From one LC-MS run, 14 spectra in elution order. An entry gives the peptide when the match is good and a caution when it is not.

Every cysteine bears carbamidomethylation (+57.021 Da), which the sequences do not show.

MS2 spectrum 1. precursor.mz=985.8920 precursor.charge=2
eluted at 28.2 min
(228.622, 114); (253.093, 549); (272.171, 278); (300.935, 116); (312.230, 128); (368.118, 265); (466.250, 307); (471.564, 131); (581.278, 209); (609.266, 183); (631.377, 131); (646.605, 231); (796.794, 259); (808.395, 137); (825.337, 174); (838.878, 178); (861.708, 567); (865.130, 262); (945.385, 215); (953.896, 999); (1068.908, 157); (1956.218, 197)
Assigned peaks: 253.093 b2, 272.171 y2, 368.118 b3, 466.250 y4, 581.278 y5, 609.266 b5, 825.337 b7, 953.896 p-CH4SO^2+
Ranked matches:
* HDDLQTDESSM(+15.99)DDGHPR (good)
Elemental formula: C76H115N25O35S
Organism: Mus musculus

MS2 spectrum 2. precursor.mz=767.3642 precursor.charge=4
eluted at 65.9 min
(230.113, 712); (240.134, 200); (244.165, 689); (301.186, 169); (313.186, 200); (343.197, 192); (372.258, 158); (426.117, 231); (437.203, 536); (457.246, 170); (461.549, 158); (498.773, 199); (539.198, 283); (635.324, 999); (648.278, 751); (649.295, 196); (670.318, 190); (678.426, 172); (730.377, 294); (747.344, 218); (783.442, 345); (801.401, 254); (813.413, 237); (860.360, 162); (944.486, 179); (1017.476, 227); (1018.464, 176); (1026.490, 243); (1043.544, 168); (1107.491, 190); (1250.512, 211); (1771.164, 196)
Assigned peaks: 244.165 y2, 301.186 y3, 730.377 y7, 801.401 y8, 860.360 b8, 1250.512 b11
Ranked matches:
* TADSDRDVFNEKPSKEEVM(+15.99)AATQAEGPK (tentative)

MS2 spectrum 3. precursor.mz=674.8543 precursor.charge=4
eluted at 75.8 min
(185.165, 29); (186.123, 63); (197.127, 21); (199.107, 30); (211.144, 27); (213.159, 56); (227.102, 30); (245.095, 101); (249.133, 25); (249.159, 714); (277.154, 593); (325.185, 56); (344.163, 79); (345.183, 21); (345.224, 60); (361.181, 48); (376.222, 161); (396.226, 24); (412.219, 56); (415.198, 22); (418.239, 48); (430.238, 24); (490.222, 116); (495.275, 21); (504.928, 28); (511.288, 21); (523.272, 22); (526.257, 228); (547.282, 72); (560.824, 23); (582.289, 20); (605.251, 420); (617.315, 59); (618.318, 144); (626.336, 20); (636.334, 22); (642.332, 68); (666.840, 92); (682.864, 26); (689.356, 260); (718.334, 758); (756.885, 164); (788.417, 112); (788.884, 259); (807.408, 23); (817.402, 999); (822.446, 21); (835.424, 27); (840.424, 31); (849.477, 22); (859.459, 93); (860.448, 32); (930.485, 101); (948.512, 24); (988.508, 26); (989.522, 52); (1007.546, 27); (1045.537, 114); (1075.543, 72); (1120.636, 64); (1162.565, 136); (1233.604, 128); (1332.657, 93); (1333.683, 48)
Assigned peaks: 211.144 b2, 325.185 internal-PVQ, 344.163 internal-PM(+15.99)V, 345.183 y6^2+, 412.219 internal-PEGK, 415.198 internal-PM(+15.99)VA, 418.239 y3, 430.238 y8^2+, 526.257 y15^3+, 547.282 y4, 560.824 b11^2+, 617.315 y12^2+, 618.318 y5, 666.840 y13^2+, 682.864 b13^2+, 689.356 y6, 756.885 y15-CH4SO^2+, 788.417 y7, 788.884 y15^2+, 849.477 b8, 859.459 y8, 988.508 y9, 1075.543 y10, 1120.636 b11, 1162.565 y11, 1233.604 y12, 1332.657 y13
Ranked matches:
* LPEGKPVQVATPM(+15.99)VASSEAVAAEKDR (firm)
Elemental formula: C115H194N32O40S
Organism: Mus musculus

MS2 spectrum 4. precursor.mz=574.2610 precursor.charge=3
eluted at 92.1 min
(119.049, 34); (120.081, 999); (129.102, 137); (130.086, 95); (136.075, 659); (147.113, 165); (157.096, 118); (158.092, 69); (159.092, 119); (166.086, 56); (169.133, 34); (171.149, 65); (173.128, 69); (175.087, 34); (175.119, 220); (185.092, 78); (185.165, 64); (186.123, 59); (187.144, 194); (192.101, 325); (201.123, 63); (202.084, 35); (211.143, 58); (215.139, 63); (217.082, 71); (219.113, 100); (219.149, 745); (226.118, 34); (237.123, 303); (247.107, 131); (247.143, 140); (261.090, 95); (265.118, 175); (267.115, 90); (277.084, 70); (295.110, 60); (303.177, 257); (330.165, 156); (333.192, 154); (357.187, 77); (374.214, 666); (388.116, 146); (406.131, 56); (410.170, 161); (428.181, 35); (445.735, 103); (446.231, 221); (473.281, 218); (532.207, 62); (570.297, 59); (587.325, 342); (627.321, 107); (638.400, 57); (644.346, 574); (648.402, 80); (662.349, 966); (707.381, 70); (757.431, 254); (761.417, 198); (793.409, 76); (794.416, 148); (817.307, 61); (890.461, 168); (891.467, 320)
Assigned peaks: 136.075 immonium Y, 158.092 y1-NH3, 175.119 y1, 237.123 a2, 247.107 b2-H2O, 265.118 b2, 303.177 y3, 357.187 y4-NH3, 374.214 y4, 410.170 b3-H2O, 428.181 b3, 473.281 y5, 570.297 y6-NH3, 587.325 y6, 627.321 y7-NH3, 644.346 y7, 757.431 y8, 817.307 b6
Ranked matches:
* YTYMEEM(+15.99)LGNVAGAR (good)
Elemental formula: C73H113N19O25S2
Organism: Mus musculus

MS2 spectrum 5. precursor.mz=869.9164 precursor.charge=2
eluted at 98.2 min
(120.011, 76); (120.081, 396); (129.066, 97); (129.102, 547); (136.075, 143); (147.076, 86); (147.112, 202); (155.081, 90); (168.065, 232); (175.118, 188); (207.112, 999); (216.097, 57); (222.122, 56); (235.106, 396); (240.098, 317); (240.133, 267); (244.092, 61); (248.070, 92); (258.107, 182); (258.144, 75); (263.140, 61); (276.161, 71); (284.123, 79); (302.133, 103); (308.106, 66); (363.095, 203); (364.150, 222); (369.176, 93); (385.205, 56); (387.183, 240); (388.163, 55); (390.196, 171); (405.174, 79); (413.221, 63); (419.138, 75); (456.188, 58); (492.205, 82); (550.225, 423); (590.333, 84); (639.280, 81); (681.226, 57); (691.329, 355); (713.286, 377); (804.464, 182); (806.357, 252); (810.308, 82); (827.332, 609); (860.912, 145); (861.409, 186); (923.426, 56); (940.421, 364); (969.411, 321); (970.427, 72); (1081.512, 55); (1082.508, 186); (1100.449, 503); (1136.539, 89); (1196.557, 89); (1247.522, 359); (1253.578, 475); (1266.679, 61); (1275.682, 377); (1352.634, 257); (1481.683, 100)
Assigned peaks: 120.081 immonium F, 136.075 immonium Y, 175.118 y1, 240.133 b2-H2O, 258.144 b2, 276.161 y2, 369.176 b3-H2O, 387.183 b3, 413.221 y3, 691.329 y5, 806.357 y6, 860.912 p-H2O^2+, 861.409 p-NH3^2+, 969.411 y7, 1082.508 y8, 1196.557 y9, 1253.578 y10, 1352.634 y11, 1481.683 y12
Ranked matches:
* EKEVGNLYDMFHTR (firm)
Elemental formula: C76H115N21O24S
Organism: Mus musculus

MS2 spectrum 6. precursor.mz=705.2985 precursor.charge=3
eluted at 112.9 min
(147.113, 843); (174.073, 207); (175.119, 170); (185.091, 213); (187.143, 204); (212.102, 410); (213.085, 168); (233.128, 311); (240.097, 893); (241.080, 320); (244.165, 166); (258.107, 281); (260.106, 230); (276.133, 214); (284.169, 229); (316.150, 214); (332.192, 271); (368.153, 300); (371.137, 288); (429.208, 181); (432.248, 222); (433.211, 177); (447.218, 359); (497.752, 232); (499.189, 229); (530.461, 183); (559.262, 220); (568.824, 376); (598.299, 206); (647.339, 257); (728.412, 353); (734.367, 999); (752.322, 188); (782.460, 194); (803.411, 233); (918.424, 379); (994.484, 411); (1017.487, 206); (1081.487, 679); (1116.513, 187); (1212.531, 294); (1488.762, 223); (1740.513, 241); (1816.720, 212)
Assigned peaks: 147.113 y1, 240.097 b2-H2O, 241.080 b2-NH3, 258.107 b2, 284.169 y2, 368.153 b3-H2O, 559.262 y4, 918.424 y7, 1017.487 y8-CH4SO, 1081.487 y8, 1212.531 y9
Ranked matches:
* EQQEMQQMYDMIM(+15.99)QHK (good)
Elemental formula: C86H136N24O30S4
Organism: Mus musculus

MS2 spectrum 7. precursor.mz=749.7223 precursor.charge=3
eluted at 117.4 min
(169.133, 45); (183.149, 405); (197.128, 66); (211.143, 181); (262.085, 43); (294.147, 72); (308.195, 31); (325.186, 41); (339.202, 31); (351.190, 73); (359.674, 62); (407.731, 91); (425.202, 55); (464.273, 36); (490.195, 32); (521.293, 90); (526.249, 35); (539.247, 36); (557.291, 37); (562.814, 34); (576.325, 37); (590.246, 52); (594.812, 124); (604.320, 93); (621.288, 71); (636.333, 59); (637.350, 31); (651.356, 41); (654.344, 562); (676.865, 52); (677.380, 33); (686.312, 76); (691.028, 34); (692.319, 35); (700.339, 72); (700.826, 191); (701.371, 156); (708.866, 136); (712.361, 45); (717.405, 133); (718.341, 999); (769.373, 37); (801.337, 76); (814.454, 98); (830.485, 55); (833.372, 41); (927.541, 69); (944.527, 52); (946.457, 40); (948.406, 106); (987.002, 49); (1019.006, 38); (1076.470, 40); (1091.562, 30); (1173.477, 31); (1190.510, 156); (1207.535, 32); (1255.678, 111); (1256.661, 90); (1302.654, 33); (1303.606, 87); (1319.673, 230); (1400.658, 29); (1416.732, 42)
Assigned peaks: 183.149 a2, 211.143 b2, 262.085 internal-NM(+15.99), 294.147 y2, 308.195 b3, 339.202 internal-PIQ, 359.674 y6^2+, 407.731 b7^2+, 425.202 internal-PPTE, 464.273 b8^2+, 490.195 internal-NM(+15.99)LD, 557.291 y5-CH4SO, 604.320 internal-PIQQH, 621.288 y5, 651.356 b11^2+, 654.344 y6-CH4SO, 700.339 y6-H2O, 701.371 internal-PPIQQH, 717.405 internal-PIQQHI, 718.341 y6, 769.373 y7-CH4SO, 814.454 b7, 833.372 y7, 927.541 b8, 946.457 y8, 987.002 y17-CH4SO^2+, 1019.006 y17^2+, 1076.470 y9-NH3, 1190.510 y10-NH3, 1207.535 y10
Ranked matches:
* LPPIQQHILNM(+15.99)LDPPTEM(+15.99)K (firm)
Elemental formula: C99H163N25O30S2
Organism: Mus musculus

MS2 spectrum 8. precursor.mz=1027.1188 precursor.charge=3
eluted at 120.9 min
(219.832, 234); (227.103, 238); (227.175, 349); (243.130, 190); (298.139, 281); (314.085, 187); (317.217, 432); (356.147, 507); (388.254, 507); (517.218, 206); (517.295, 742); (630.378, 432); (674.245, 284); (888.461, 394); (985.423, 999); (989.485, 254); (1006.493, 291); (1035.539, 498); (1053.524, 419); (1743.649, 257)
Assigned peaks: 227.103 internal-PE, 227.175 b2, 298.139 internal-PEA, 317.217 y3, 356.147 internal-PEE, 388.254 y4, 517.295 y5, 630.378 y6, 674.245 internal-PEAM(+15.99)ND, 888.461 y8, 985.423 b8, 1035.539 y9
Ranked matches:
* ILQDCPEEPEAM(+15.99)NDEEQFEEIEAIGK (good)
Elemental formula: C129H199N31O52S2
Organism: Mus musculus

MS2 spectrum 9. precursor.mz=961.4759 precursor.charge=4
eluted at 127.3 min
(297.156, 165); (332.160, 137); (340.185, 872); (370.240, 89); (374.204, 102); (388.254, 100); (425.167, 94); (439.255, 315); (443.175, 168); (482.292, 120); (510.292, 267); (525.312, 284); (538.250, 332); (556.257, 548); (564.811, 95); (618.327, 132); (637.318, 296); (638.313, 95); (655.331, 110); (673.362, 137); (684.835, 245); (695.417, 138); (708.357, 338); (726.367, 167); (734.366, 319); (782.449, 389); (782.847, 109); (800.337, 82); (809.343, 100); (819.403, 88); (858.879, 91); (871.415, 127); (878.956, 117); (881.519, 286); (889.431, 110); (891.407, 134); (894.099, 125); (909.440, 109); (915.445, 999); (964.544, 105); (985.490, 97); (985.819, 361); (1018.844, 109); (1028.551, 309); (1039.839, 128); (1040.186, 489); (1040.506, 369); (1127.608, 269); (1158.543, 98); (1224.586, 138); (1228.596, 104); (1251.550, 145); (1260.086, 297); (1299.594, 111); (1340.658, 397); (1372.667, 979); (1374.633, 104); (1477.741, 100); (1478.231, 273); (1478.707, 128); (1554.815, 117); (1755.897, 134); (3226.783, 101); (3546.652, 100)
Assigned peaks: 297.156 internal-PQA, 332.160 internal-AYP, 340.185 internal-PEL, 370.240 y3-H2O, 374.204 internal-YPL, 388.254 y3, 425.167 b4-H2O, 439.255 internal-PELV, 443.175 b4, 510.292 internal-PELVA, 525.312 y4, 538.250 b5-H2O, 556.257 b5, 637.318 b6-H2O, 655.331 b6, 695.417 y6, 708.357 b7-H2O, 726.367 b7, 782.449 y7, 871.415 b8-H2O, 881.519 y8, 889.431 b8, 915.445 y27^3+, 985.490 y29^3+, 1028.551 y9, 1039.839 y30^3+, 1127.608 y10, 1224.586 y24^2+, 1260.086 y25^2+, 1340.658 y27-CH4SO^2+, 1372.667 y27^2+, 1477.741 y29^2+, 1478.231 y29^2+ M+1, 1554.815 y15, 1755.897 y18
Ranked matches:
* DTPELVAYPLPQASSSYMHGGSPSGSVVM(+15.99)VSGLHQLK (good)
Elemental formula: C168H264N44O55S2
Organism: Mus musculus

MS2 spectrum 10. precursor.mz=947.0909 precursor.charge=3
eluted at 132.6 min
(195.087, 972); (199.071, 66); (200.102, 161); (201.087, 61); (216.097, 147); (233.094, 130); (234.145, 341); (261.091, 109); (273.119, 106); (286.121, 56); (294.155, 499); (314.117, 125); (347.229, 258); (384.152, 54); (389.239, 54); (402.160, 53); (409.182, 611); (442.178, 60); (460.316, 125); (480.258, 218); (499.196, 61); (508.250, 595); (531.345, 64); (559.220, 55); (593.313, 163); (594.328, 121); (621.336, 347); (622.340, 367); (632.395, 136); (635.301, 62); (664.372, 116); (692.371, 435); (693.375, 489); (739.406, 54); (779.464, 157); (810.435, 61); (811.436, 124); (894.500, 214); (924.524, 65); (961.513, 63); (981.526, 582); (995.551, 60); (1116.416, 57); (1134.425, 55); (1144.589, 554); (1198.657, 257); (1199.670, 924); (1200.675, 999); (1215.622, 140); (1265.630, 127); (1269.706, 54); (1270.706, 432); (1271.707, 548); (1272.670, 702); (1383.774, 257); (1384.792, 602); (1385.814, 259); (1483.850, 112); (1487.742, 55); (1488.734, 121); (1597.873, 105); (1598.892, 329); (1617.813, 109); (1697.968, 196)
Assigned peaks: 233.094 a2, 234.145 y2, 261.091 b2, 273.119 internal-QGS, 314.117 b3-H2O, 347.229 y3, 402.160 internal-QGSE, 442.178 b4-H2O, 460.316 y4, 499.196 b5-H2O, 531.345 y5, 632.395 y6, 779.464 y7, 894.500 y8, 981.526 y9, 1134.425 b12-H2O, 1144.589 y10, 1215.622 y11, 1272.670 y12, 1487.742 y14
Ranked matches:
* EMAQGSESSGTSAESQGAYSDFTALLSK (good)
Elemental formula: C117H183N31O49S
Organism: Mus musculus
Apparently also in the isolation window: GHVDVLAPTVQELAALEK, 2+, precursor 945.52. Ions: 195.087 b2, 294.155 b3, 389.239 y3, 409.182 b4, 508.250 b5, 621.336 b6, 692.371 b7, 1269.706 y12

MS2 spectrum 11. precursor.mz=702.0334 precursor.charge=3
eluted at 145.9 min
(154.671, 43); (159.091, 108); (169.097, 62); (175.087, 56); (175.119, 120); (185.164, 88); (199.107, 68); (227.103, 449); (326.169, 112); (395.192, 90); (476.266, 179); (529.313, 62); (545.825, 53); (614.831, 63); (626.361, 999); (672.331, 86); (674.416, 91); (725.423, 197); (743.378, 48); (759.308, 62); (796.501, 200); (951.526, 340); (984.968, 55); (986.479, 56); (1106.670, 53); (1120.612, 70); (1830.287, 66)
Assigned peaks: 159.091 immonium W, 169.097 internal-PA, 175.119 y1, 199.107 internal-PE-CO, 227.103 internal-PE, 326.169 internal-PEV, 395.192 internal-PAPE, 476.266 y9^2+, 529.313 y5, 626.361 y6, 725.423 y7, 759.308 b9, 951.526 y9
Ranked matches:
* GSGGAGWGELLPAPEVPGPLSR (good)
Elemental formula: C94H146N26O29
Organism: Mus musculus

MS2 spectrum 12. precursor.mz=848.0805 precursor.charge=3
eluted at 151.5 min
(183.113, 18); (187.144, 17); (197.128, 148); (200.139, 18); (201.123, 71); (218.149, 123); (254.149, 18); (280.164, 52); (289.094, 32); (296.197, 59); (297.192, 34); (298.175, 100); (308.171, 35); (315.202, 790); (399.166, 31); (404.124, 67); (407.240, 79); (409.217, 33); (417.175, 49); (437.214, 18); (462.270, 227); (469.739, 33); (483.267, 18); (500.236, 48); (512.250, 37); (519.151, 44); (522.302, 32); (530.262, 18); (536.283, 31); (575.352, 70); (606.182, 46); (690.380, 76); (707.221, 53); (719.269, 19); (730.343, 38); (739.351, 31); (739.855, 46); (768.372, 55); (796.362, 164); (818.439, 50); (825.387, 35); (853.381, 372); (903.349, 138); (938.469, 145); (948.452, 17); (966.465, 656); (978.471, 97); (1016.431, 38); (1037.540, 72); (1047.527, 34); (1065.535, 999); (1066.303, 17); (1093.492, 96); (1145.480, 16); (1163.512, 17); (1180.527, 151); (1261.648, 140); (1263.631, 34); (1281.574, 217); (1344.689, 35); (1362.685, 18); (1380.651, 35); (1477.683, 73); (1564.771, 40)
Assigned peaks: 197.128 internal-VP, 200.139 y2-H2O, 201.123 y2-NH3, 218.149 y2, 289.094 internal-CQ, 296.197 internal-VPV, 297.192 y3-H2O, 298.175 y3-NH3, 308.171 internal-HGI, 315.202 y3, 399.166 b4-H2O, 404.124 internal-DCQ, 407.240 internal-HGIV, 417.175 b4, 437.214 internal-LEHG, 462.270 y4, 500.236 internal-PVTSD, 512.250 b5-H2O, 519.151 internal-DCQD, 530.262 b5, 575.352 y5, 690.380 y6, 730.343 y13-H2O^2+, 739.351 y13^2+, 739.855 y13^2+ M+1, 796.362 b7, 818.439 y7, 825.387 a8, 853.381 b8, 938.469 a9, 948.452 b9-H2O, 966.465 b9, 978.471 y8, 1037.540 a10, 1047.527 b10-H2O, 1065.535 b10, 1093.492 y9, 1163.512 y10-NH3, 1180.527 y10, 1261.648 b12, 1281.574 y11, 1344.689 b13-H2O, 1380.651 y12, 1477.683 y13, 1564.771 b15
Ranked matches:
* (-17.03)-QFASLEHGIVPVTSDCQDLFPAK (firm)
Elemental formula: C114H172N28O36S
Organism: Mus musculus

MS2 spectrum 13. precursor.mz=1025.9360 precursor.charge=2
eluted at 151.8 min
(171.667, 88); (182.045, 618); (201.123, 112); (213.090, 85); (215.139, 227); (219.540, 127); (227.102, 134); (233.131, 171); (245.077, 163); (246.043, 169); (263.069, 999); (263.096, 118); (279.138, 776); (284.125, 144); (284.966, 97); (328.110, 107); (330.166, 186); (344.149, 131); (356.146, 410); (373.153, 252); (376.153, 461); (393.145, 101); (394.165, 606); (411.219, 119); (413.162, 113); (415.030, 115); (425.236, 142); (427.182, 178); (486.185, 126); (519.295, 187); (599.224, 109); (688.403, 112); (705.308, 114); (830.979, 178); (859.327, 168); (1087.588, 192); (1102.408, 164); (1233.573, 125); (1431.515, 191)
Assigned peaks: 215.139 y2-CH4SO, 245.077 b2, 279.138 y2, 284.125 internal-GPE, 328.110 b3-H2O, 330.166 y3-CH4SO, 356.146 internal-PEE, 376.153 y3-H2O, 394.165 y3, 427.182 internal-PEEA, 486.185 b5-H2O, 859.327 b8, 1102.408 b11, 1431.515 b14
Ranked matches:
* EDTTGPEEAGDVDDLLDM(+15.99)I (good)
Elemental formula: C83H131N19O39S
Organism: Mus musculus

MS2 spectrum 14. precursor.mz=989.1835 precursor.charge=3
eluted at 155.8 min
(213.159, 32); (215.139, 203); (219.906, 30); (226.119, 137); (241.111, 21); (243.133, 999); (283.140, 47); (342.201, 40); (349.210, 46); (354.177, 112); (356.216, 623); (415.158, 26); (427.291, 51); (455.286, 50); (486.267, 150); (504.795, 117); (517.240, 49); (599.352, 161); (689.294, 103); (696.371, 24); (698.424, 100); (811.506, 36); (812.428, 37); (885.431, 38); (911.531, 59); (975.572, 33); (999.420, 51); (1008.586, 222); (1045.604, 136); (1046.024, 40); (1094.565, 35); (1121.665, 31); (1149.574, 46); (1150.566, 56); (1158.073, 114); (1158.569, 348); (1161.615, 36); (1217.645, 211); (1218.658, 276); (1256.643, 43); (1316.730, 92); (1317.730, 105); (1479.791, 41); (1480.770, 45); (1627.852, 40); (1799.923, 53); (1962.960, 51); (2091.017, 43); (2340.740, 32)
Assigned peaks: 213.159 internal-LV, 215.139 a2, 226.119 internal-PQ, 243.133 b2, 283.140 internal-PQG, 342.201 internal-ELV, 349.210 y3, 354.177 internal-PQGA, 356.216 b3, 427.291 a4, 455.286 b4, 486.267 y4, 517.240 internal-PQGAY, 599.352 y5, 698.424 y6, 811.506 y7, 1045.604 y9, 1149.574 y21-NH3^2+, 1158.073 y21^2+, 1217.645 y11, 1218.658 y11 M+1, 1316.730 y12, 1317.730 y12 M+1, 1479.791 y13
Ranked matches:
* LELVPVPQGAYGDFYVGDAYLVLHTTK (firm)
Elemental formula: C140H209N31O40
Organism: Mus musculus

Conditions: The sample originates from Mus musculus. Experimental condition: strain: Pkd1 flox/flox; Pax8rtTA; TetOCre; material: primary kidney cell culture; extract: anti-Anks3 immunoprecipitate, 75 kDa gel band. Cleavage enzyme: trypsin. The mass spectrometer was Q Exactive Plus.